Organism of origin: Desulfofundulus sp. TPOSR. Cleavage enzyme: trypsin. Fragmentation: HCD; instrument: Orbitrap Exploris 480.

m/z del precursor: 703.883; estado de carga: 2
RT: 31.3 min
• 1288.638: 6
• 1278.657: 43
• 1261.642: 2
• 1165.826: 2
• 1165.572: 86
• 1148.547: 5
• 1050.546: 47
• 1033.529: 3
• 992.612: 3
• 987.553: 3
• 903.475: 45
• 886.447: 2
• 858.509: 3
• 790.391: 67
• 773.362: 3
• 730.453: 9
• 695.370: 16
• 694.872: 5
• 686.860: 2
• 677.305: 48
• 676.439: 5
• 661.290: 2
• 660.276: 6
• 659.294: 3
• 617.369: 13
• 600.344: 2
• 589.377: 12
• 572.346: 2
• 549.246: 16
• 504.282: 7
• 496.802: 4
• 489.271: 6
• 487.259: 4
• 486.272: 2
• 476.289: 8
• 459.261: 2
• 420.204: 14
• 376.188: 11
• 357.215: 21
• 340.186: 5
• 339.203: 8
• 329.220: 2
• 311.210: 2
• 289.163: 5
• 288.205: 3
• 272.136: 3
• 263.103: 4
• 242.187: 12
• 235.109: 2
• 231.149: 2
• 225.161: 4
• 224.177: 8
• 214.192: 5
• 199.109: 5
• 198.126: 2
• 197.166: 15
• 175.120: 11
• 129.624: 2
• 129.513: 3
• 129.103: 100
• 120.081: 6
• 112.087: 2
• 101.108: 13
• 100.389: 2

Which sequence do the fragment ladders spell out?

At charge 2+, a precursor m/z of 703.883 gives a neutral mass of 1405.751 Da.

Starting from water plus a proton (19.018), the y series reads from the C-terminus:
y1 175.120: +156.102 = R
y2 289.163: +114.043 = N
y3 420.204: +131.041 = M
y4 549.246: +129.042 = E
y5 677.305: +128.059 = Q
y6 790.391: +113.086 = L/I
y7 903.475: +113.084 = L/I
y8 1050.546: +147.071 = F
y9 1165.572: +115.026 = D
y10 1278.657: +113.085 = L/I
Gap between the last y ion and the whole peptide (MH+): 128.10 = K

The b ladder begins at 1.007 (a proton) and is read from the N-terminus:
b2 242.187: +241.180 = a gap, perhaps K + L/I
b3 357.215: +115.028 = D
b4 504.282: +147.067 = F
b5 617.369: +113.087 = L/I
b6 730.453: +113.084 = L/I
b7 858.509: +128.056 = Q
b8 987.553: +129.044 = E
Difference between MH+ less water and the last b ion: 401.20 = a gap that this step does not resolve

The match is the peptide KLDFLIQEMNR. Its calculated mass is 1405.739 Da. The mass differences alone cannot distinguish L from I.

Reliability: secure
Fragment matches:
101.11 a1
112.09 immonium R-NH3
120.08 immonium F
175.12 y1
214.19 a2
224.18 b2-H2O
225.16 b2-NH3
235.11 int(DF-CO)
242.19 b2
263.10 int(DF)
272.14 y2-NH3
289.16 y2
329.22 a3
339.20 b3-H2O
340.19 b3-NH3
357.22 b3
376.19 int(LDF)
420.20 y3
476.29 a4
486.27 b4-H2O
487.26 b4-NH3
489.27 int(LDFL)
504.28 b4
549.25 y4
589.38 a5
600.34 b5-NH3
617.37 b5
659.29 y5-H2O
660.28 y5-NH3
677.31 y5
694.87 parent-H2O++
695.37 parent-NH3++
730.45 b6
773.36 y6-NH3
790.39 y6
858.51 b7
886.45 y7-NH3
903.48 y7
987.55 b8
1050.55 y8
1148.55 y9-NH3
1165.57 y9
1278.66 y10